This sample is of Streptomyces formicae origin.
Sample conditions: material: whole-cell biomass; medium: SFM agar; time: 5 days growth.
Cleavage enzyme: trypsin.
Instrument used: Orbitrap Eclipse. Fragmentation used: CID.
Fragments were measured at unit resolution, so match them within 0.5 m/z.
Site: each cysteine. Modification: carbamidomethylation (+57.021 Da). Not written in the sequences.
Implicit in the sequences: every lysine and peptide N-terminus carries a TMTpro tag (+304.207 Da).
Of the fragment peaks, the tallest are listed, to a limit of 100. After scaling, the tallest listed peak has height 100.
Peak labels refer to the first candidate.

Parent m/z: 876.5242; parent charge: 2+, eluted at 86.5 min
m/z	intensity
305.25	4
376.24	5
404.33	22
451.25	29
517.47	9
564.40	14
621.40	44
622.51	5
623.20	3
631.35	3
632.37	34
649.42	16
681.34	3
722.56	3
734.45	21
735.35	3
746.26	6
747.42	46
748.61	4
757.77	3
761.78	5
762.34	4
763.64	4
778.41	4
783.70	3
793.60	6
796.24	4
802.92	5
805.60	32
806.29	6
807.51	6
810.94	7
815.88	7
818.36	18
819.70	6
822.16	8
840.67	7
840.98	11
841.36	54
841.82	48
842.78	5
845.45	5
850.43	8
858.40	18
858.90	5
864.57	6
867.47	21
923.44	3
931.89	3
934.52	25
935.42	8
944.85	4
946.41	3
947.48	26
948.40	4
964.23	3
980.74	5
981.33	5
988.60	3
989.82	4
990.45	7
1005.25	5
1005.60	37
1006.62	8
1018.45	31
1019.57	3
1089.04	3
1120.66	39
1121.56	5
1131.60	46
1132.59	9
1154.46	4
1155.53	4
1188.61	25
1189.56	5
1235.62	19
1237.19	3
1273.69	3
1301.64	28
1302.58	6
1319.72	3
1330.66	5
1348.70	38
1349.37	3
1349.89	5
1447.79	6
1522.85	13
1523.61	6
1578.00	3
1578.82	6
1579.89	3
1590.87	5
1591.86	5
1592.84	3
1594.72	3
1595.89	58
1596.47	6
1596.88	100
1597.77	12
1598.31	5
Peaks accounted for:
451.25	y1
564.40	y2
621.40	y3
734.45	y4
805.60	y5
934.52	y6
1005.60	y7
1120.66	y8
1235.62	y9
1348.70	y10
404.33	b1
517.47	b2
632.37	b3
747.42	b4
818.36	b5
947.48	b6
1018.45	b7
1131.60	b8
1188.61	b9
1301.64	b10
988.60	y7-NH3
1330.66	y10-H2O
376.24	a1
1273.69	a10
867.47	p-H2O++
622.51	y3 isotope
735.35	y4 isotope
748.61	b4 isotope
935.42	y6 isotope
948.40	b6 isotope
1006.62	y7 isotope
1019.57	b7 isotope
1121.56	y8 isotope
1132.59	b8 isotope
1189.56	b9 isotope
1302.58	b10 isotope
Best candidate: VLDDAEALGLK - confident
Molecular formula: C66[13C]14H136N14[15N]4O24
Monoisotopic mass: 1751.0326 Da
Error: +0.7 ppm
Matched intensity: 54%
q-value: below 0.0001